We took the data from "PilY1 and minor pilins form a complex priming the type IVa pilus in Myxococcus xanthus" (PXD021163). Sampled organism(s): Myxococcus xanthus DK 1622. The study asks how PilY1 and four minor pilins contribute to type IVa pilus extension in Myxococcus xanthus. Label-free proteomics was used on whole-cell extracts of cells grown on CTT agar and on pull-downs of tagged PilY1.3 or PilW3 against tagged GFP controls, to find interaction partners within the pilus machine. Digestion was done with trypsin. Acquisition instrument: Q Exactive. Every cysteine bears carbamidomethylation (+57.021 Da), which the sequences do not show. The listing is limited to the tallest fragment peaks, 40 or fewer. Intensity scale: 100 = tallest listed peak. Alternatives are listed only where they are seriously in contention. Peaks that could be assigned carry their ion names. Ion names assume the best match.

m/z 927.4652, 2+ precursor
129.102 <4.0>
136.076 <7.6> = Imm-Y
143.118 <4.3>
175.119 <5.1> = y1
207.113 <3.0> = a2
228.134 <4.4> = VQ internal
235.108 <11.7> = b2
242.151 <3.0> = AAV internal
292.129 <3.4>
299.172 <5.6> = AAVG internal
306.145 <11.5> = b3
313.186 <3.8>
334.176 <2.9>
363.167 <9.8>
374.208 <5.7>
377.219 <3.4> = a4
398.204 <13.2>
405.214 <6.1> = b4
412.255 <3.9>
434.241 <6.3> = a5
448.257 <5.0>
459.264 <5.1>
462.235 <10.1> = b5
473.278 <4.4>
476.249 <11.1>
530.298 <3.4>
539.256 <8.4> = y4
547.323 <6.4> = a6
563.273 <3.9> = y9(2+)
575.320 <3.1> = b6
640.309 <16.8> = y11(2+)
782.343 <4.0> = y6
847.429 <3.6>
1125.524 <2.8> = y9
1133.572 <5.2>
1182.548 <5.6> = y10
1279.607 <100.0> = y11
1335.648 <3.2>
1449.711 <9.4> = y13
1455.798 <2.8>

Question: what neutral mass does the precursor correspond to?
Using (m/z − 1.00728) × 2, the mass is 1852.916 Da.

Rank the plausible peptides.
YAAVGIPGPFVQDNYSR (almost certain)